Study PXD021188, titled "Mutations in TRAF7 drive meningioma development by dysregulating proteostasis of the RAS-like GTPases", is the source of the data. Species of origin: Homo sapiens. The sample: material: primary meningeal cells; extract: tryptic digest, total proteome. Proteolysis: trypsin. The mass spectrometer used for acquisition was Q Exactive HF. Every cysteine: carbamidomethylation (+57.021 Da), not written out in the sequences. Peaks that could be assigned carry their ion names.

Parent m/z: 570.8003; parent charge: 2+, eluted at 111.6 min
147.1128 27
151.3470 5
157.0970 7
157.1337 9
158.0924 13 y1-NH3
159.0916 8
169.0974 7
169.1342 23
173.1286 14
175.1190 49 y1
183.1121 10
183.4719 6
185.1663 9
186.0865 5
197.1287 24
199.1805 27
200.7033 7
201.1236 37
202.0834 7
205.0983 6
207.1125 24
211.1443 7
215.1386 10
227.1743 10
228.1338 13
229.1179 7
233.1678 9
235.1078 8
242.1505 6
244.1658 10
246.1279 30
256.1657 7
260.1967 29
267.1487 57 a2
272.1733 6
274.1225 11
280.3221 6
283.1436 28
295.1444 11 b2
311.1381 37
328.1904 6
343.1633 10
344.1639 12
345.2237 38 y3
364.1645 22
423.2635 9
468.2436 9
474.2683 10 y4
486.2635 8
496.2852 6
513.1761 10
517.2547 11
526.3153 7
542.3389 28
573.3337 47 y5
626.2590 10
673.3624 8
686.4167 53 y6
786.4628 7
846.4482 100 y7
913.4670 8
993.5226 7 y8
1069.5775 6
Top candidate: FFCIVEGLR 0.99
Modifications: only the fixed ones | Monoisotopic mass: 1139.5798 Da | Precursor error: +5.5 ppm | Matched intensity: 36% | Protein match: Protein diaphanous homolog 3 (DIAPH3, Q9NSV4) | Residues whose order the peaks leave open: G7-L8